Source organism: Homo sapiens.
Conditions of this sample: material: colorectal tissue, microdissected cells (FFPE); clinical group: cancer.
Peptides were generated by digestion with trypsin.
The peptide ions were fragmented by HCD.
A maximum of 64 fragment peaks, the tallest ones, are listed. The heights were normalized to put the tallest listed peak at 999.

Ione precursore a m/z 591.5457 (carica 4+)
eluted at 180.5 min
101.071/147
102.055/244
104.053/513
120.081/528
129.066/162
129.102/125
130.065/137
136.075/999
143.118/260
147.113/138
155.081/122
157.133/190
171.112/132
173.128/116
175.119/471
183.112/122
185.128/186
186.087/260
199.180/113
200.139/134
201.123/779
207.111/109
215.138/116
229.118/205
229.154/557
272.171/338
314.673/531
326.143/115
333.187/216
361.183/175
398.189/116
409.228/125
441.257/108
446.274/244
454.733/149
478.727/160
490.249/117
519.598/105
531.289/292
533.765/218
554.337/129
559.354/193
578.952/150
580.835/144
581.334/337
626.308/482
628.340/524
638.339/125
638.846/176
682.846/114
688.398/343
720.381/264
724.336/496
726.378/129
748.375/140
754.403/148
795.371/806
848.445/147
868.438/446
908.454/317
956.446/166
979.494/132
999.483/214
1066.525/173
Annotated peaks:
y(1): 175.119
y(2): 272.171
y(3): 409.228
y(6): 724.336
y(7): 795.371
y(7)++: 398.189
y(8): 908.454
y(8)++: 454.733
y(9): 979.494
y(9)++: 490.249
y(10): 1066.525
y(10)++: 533.765
y(12)++: 626.308
y(13)++: 682.846
y(14)++: 748.375
b(7): 754.403
b(8): 868.438
b(9): 999.483
Q immonium: 101.071
E immonium: 102.055
M immonium: 104.053
Potential peptides:
- LPDLSLDNMIGQSAIAGEEHPR (98%)
Molecular formula: C100H163N29O35S; Calculated monoisotopic mass: 2362.1587 Da; Mass error: -2.1 ppm; Backbone bonds with an ion: 12 of 21; Organism: Homo sapiens